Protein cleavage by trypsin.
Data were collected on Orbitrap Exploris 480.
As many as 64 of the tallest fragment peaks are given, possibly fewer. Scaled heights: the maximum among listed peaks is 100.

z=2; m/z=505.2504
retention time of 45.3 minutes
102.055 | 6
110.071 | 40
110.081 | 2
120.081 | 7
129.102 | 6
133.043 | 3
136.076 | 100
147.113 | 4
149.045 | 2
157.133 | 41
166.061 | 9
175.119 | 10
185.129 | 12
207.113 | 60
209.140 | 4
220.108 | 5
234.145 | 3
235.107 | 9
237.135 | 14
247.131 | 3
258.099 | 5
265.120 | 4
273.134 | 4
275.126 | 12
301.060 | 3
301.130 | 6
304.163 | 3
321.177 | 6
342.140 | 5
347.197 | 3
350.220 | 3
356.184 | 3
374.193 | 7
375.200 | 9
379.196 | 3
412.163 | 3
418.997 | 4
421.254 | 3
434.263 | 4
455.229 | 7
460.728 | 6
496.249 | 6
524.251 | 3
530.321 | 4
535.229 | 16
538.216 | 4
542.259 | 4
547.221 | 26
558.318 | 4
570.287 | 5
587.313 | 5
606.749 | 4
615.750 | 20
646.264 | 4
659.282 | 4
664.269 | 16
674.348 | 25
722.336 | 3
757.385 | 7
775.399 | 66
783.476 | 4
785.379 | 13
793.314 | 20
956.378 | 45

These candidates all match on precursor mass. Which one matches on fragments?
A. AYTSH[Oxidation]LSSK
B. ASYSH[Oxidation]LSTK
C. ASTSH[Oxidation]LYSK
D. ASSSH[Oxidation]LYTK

A, which is AYTSH[Oxidation]LSSK. Match counts for b and y ions: 8 for A, 1 for B, 2 for C and 1 for D.

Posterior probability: 90%
Explained peaks: 110.07 (immonium H), 129.10 (y1-H2O+), 136.08 (immonium Y), 147.11 (y1+), 207.11 (a2+), 234.15 (y2+), 235.11 (b2+), 265.12 (YT internal), 321.18 (y3+), 342.14 (TSH[Oxidation] internal), 379.20 (y7-H2O++), 434.26 (y4+), 455.23 (TSH[Oxidation]L internal), 460.73 (y8-H2O++), 496.25 (parent-H2O++), 570.29 (y5-NH3+), 587.31 (y5+), 674.35 (y6+), 757.39 (y7-H2O+), 775.40 (y7+)